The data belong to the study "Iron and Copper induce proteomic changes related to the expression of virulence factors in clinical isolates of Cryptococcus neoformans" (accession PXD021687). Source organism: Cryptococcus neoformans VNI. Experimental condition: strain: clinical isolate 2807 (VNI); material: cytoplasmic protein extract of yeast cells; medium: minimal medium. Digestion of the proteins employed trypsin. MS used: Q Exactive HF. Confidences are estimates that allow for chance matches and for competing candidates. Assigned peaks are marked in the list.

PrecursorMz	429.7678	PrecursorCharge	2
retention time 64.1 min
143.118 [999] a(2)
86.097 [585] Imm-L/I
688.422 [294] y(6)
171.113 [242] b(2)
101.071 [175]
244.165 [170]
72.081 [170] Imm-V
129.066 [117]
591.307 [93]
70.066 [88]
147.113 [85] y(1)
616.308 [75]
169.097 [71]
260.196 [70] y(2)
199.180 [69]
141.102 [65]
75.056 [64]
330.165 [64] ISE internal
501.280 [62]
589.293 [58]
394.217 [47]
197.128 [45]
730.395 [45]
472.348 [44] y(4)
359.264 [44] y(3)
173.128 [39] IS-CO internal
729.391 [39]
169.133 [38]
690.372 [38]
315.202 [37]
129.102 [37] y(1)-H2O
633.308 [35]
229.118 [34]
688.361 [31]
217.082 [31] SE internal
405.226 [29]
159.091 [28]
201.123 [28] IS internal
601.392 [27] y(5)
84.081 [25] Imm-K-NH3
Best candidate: GISEIVLK, probability 0.99
PTMs: none; Formula: C39H71N9O12; Monoisotopic mass: 857.5222 Da; Precursor mass error: -1.4 ppm; Intensity explained: 64%; Bonds covered: 6 of 7; Protein match: Endoplasmic reticulum protein (CNAG_02473, J9VLK3); Position in protein: 171-178; Precursor neutral mass: 857.521 Da